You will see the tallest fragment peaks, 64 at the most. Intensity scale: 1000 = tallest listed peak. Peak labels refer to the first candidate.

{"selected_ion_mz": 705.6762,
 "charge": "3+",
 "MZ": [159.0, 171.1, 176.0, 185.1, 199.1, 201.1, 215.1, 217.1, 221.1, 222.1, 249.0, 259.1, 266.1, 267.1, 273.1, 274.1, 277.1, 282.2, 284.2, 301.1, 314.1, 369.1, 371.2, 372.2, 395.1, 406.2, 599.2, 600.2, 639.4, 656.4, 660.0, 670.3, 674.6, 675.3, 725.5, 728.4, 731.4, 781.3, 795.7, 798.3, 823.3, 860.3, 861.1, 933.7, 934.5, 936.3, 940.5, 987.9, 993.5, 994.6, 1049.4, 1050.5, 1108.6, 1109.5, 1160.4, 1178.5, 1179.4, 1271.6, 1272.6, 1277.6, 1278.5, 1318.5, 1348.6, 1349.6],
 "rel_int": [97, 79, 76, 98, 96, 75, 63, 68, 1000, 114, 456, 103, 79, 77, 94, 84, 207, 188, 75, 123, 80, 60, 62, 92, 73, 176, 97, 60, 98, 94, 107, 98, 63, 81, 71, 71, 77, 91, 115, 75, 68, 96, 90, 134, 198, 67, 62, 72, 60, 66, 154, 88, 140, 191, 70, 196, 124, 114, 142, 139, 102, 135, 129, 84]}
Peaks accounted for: 221.1: a2; 249.0: b2; 266.1: y2-H2O; 284.2: y2; 395.1: y3-H2O; 599.2: y5; 639.4: y11 2+; 670.3: y6; 675.3: y12 2+; 731.4: y13 2+; 781.3: y7-NH3; 795.7: y14 2+; 798.3: y7; 860.3: y15 2+; 933.7: y16 2+; 934.5: y8; 1049.4: y9; 1050.5: y9 13C; 1160.4: y10-H2O; 1178.5: y10; 1179.4: y10 13C; 1277.6: y11; 1278.5: y11 13C; 1348.6: y12; 1349.6: y12 13C
Proposed peptide: TFFEELAVEDK[+8.0142]QAGEEEK[+8.0142]
Probability correct: 99%
PTMs: a heavy SILAC label on K11 and a heavy SILAC label on K18 | Elemental formula: C80[13C]12H139N17[15N]4O35 | Mass error: +1.9 ppm | Organism: Homo sapiens | Observed mass: 2114.007 Da

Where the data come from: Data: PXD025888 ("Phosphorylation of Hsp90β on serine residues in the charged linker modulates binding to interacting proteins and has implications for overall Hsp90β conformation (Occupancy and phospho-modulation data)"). The sample derives from Homo sapiens. These spectra were measured on Orbitrap Fusion. Fragment m/z values are accurate only to about 0.5.